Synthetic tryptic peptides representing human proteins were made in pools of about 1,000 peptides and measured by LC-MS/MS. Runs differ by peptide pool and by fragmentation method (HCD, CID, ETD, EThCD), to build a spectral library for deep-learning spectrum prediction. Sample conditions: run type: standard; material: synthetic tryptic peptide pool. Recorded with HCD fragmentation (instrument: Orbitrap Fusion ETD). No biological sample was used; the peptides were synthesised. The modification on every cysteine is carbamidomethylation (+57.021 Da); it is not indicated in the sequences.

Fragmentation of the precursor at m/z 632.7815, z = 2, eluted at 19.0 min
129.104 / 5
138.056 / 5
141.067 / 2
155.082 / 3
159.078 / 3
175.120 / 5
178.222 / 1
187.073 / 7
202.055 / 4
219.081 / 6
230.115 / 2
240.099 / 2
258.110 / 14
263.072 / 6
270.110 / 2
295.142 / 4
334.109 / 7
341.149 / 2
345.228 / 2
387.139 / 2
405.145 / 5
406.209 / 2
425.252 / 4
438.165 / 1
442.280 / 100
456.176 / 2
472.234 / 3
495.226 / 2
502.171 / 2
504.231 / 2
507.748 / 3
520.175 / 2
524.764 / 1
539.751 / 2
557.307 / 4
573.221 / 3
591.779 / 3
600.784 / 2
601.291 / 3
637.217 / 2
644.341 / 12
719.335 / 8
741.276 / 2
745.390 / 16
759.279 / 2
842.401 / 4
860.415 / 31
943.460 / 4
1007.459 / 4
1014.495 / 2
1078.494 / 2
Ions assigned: y4 at 442.28 | y5 at 557.31 | y6 at 644.34 | y7 at 745.39 | y8 at 860.42 | y9 at 1007.46 | y9(2+) at 504.23 | y10 at 1078.49 | y10(2+) at 539.75 | b2 at 187.07 | b3 at 258.11 | b4 at 405.15 | b5 at 520.18 | y4-NH3 at 425.25 | y8-H2O at 842.40 | y9-CH4SO at 943.46 | y9-CH4SO(2+) at 472.23 | y9-H2O(2+) at 495.23 | y10-CH4SO at 1014.50 | y10-CH4SO(2+) at 507.75 | b3-H2O at 240.10 | b4-CH4SO at 341.15 | b4-H2O at 387.14 | b5-CH4SO at 456.18 | b8-CH4SO at 759.28 | a2 at 159.08 | a3 at 230.12 | precursor-CH4SO(2+) at 600.78 | internal PG at 155.08 | internal AM(ox) at 219.08 | internal M(ox)D at 263.07 | internal DAM(ox) at 334.11 | precursor-CH4SO(2+)+i at 601.29
Sequences that fit:
#1 ADAM(ox)DTSDRPGL: 75%
#2 ADAM(ox)DTSDPRGL: 25%